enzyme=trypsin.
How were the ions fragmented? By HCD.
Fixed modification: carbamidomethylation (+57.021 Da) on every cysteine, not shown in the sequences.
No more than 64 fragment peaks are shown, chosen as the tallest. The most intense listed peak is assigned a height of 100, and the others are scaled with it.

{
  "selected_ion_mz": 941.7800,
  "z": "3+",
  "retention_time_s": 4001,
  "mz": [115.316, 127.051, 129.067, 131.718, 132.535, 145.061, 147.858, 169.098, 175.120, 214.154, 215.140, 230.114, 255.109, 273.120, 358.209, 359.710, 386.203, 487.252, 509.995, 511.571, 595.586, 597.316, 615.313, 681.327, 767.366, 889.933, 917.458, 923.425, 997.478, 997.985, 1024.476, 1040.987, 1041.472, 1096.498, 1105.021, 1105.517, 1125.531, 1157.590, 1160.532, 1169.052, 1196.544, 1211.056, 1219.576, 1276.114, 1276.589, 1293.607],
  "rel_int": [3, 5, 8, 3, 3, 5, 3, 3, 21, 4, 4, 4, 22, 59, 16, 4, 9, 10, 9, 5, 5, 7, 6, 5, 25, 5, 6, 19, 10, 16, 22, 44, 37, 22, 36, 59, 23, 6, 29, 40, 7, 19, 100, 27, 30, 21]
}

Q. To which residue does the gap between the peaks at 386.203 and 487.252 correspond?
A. The match is threonine (T): gap 101.049, residue mass 101.048.

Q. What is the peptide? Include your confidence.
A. GSQITQQSTNQSRNPATTNQTEFER (very strong, 99%)

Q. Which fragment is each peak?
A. b(2)-H2O at 127.051; b(2) at 145.061; internal-PA at 169.098; y(1) at 175.120; internal-IT at 215.140; internal-TQ at 230.114; b(3)-H2O at 255.109; b(3) at 273.120; a(4) at 358.209; b(4) at 386.203; b(5) at 487.252; b(6) at 615.313; y(5) at 681.327; y(15)^2 at 889.933; y(7) at 923.425; y(17)^2 at 997.478; y(17)^2 iso1 at 997.985; y(8) at 1024.476; y(18)^2 at 1040.987; y(19)-NH3^2 at 1096.498; y(19)^2 at 1105.021; y(19)^2 iso1 at 1105.517; y(9) at 1125.531; y(20)-NH3^2 at 1160.532; y(20)^2 at 1169.052; y(10) at 1196.544; y(21)-NH3^2 at 1211.056; y(21)^2 at 1219.576; y(22)^2 at 1276.114; y(11)-NH3 at 1276.589; y(11) at 1293.607

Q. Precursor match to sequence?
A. The error is +0.1 ppm, given a calculated m/z of 941.7799.

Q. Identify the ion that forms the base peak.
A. The peak at m/z 1219.576 is y(21)^2: the last 21 residues (TQQSTNQSRNPATTNQTEFER), charge 2+.

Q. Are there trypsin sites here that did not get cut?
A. 1 skipped, after R13.